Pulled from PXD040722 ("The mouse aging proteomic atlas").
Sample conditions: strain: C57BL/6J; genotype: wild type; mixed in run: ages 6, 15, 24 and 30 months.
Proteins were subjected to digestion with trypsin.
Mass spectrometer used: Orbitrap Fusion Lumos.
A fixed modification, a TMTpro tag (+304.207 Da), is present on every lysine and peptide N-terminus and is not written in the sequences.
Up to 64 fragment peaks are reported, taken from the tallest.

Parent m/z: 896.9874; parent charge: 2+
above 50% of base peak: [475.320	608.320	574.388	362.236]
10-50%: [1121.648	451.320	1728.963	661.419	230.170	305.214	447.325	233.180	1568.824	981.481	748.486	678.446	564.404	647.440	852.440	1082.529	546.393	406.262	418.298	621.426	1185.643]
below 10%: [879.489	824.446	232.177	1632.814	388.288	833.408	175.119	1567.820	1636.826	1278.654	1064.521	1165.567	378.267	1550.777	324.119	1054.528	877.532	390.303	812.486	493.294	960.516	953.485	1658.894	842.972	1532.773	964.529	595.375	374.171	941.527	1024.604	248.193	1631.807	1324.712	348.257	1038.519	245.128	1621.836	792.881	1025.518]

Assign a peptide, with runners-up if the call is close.
#1 TSDPFETM(+15.99)LK | very high

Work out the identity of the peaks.
tag ion	305.214
internal-PFE	374.171
a1	378.267
b1	406.262
y1	451.320
b2	493.294
y2-H2O	546.393
y2	564.404
b3	608.320
y3-CH4SO	647.440
y4-CH4SO	748.486
y4	812.486
a5	824.446
b5	852.440
y5-CH4SO	877.532
y5	941.527
a6	953.485
b6	981.481
y6-CH4SO	1024.604
b7-H2O	1064.521
b7	1082.529
y7-CH4SO	1121.648
b8-CH4SO	1165.567
y7	1185.643
b9-CH4SO	1278.654

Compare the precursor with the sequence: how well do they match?
Calc. m/z 896.9860, error +1.6 ppm.

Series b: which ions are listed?
b1, b2, b3, b5, b6 and b7.